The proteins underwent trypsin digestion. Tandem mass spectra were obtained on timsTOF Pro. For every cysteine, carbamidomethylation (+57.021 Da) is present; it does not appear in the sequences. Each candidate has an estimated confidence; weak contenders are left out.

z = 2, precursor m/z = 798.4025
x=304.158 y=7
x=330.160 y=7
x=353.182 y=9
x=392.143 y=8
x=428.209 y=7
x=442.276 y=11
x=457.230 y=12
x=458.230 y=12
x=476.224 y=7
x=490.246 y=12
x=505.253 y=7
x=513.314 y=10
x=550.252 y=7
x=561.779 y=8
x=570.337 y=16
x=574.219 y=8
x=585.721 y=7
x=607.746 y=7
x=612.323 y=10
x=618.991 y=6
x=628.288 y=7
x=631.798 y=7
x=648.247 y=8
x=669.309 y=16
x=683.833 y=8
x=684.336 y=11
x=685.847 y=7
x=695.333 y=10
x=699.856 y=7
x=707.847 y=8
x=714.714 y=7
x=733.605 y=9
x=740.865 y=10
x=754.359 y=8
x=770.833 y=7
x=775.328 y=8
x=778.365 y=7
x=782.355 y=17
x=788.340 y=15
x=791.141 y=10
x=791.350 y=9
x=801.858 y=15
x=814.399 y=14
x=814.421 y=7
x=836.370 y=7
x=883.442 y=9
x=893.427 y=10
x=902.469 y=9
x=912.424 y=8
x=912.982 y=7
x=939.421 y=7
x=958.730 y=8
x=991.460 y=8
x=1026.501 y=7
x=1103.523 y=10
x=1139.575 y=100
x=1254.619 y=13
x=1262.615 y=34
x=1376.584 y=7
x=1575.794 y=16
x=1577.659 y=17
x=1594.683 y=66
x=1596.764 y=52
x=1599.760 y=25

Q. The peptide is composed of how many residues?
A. 15 residues.

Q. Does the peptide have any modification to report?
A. Yes (deamidation on N9).

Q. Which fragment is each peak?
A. {"442.276": "y4", "513.314": "y5", "570.337": "y6", "814.399": "y8", "1139.575": "y11", "1254.619": "y12", "457.230": "b4", "669.309": "b6", "684.336": "b13^2+", "740.865": "b14^2+", "561.779": "y11-17^2+", "893.427": "b8-18"}

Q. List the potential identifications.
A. IDLDPDIEN[Deamidated]GAGRIP, 0.95

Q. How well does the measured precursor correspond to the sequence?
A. m/z (calc) = 798.3992; error = +4.1 ppm.

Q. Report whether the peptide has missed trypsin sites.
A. Yes: after R13 (1 in all).

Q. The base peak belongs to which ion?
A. The ion y11 gives the peak at m/z 1139.575; it corresponds to the last 11 residues (PDIENGAGRIP), charge 1+.

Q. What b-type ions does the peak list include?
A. b4, b6, b13 and b14.